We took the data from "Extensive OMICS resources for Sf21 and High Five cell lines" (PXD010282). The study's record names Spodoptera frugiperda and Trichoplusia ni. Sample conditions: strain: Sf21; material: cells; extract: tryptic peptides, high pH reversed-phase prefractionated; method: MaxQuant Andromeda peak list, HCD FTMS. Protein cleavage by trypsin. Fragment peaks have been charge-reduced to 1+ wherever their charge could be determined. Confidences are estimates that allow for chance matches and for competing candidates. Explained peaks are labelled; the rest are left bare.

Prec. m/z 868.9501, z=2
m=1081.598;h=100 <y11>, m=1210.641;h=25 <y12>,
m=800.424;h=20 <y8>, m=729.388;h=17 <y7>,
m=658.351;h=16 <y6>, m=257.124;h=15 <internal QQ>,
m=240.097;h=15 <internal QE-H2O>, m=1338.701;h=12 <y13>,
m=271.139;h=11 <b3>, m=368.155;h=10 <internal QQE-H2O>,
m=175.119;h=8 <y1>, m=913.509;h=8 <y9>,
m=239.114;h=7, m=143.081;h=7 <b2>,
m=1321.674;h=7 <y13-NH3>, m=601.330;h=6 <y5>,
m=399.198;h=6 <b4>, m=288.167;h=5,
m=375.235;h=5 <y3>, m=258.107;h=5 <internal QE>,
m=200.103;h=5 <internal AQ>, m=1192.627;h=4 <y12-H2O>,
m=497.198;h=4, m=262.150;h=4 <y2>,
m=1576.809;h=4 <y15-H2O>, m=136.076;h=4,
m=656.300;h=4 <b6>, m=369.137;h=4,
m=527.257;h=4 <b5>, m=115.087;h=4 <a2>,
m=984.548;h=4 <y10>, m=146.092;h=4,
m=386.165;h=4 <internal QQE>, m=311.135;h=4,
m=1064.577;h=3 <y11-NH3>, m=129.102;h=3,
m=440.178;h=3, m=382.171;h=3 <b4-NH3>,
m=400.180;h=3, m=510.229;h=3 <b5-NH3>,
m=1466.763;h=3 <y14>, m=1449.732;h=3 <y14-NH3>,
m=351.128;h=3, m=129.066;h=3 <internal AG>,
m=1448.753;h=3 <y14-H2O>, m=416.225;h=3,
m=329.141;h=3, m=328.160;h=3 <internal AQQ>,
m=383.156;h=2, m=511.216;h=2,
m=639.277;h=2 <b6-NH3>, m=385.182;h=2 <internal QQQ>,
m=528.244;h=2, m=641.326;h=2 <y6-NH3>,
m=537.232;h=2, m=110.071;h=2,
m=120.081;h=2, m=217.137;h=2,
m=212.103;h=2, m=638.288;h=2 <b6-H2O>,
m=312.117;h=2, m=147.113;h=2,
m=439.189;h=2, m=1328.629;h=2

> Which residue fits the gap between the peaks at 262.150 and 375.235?
The residue matching the gap of 113.085 is leucine or isoleucine (L/I), residue mass 113.084.

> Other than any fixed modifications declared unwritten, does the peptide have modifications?
None.

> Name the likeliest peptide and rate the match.
- AAQQQEPALAAGPELSR: 99%